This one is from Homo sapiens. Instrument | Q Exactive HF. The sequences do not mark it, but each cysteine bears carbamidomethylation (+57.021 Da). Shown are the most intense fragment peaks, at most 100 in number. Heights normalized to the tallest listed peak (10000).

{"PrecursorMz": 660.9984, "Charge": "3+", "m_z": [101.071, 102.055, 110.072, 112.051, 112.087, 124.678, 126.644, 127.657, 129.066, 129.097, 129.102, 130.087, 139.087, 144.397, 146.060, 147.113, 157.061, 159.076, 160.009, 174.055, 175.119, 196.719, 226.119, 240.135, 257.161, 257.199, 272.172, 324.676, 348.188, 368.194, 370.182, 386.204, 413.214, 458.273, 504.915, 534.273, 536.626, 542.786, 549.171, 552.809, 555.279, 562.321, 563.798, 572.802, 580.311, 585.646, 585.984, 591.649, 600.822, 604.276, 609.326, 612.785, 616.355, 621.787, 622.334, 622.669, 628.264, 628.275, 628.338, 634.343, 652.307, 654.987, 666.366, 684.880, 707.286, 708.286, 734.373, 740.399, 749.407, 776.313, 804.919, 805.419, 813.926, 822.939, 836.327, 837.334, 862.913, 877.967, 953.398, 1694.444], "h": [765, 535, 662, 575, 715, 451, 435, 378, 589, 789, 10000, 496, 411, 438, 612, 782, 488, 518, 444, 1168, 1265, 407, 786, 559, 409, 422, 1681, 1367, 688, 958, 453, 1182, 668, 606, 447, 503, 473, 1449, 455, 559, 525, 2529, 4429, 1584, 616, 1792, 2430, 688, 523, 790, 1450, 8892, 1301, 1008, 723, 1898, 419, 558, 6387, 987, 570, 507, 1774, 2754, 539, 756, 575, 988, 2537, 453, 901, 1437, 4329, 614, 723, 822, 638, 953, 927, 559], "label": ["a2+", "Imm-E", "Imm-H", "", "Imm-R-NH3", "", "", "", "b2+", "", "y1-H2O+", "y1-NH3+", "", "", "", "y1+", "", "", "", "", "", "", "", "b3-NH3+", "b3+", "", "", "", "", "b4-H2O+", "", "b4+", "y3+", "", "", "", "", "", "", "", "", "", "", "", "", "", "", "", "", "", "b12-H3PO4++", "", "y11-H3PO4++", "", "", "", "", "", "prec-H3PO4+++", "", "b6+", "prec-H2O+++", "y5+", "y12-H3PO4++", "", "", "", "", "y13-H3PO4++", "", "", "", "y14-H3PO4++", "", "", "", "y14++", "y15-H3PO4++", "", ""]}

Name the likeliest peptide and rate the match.
1. GAKEEHGGLIRS[+79.9663]PRHEK (99%)

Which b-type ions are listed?
b2, b3, b4 and b6.

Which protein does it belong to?
Splicing factor U2AF 65 kDa subunit (U2AF2, P26368), residues 68 to 84.

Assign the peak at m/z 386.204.
Identity of m/z 386.204: b4+ - the first 4 residues (GAKE), charge 1+.

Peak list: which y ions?
y1, y3, y5 and y14.